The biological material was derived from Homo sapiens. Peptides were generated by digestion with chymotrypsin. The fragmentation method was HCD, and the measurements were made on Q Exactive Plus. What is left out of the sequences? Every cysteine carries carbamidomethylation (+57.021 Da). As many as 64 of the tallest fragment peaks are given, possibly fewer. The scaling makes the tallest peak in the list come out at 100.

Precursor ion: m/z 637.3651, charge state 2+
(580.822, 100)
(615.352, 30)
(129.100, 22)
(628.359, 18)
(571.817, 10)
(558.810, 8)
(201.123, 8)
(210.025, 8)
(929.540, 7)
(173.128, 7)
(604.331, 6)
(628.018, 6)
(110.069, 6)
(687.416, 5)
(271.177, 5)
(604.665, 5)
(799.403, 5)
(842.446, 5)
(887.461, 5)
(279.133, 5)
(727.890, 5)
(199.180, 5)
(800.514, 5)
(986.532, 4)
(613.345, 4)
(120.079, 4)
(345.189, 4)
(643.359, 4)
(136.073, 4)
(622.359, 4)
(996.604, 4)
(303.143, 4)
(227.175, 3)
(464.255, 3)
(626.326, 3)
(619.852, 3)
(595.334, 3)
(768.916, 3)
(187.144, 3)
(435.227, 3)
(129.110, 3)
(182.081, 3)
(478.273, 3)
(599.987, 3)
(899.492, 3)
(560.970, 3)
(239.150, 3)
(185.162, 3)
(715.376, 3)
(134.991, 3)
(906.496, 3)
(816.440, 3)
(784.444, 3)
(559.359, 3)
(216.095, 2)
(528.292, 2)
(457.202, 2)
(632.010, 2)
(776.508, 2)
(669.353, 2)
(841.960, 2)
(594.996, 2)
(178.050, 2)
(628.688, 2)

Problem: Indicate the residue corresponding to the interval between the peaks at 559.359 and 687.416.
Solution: Gap 128.057: glutamine (Q), residue mass 128.059.

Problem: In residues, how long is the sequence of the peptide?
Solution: Residue count: 11.

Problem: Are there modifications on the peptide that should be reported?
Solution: The answer is no.

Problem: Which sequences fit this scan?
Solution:
1) TSREIQTAVRL, 99%

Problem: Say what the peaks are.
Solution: y2-NH3 (271.18), b3 (345.19), b8-H2O++ (435.23), b4-NH3 (457.20), y5 (559.36), b10++ (571.82), precursor-H2O++ (628.36), y6 (687.42), b6 (715.38), b7-NH3 (799.40), b8 (887.46), y8 (929.54), b9 (986.53)

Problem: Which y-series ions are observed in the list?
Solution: y5, y6 and y8.

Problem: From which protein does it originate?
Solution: Histone H2B type 1-D (H2BC5, P58876), residues 91 to 101 (not unique: other genes encoding it, 12).

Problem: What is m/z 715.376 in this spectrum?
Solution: The signal at m/z 715.376 is annotated b6: the first 6 residues (TSREIQ), charge 1+.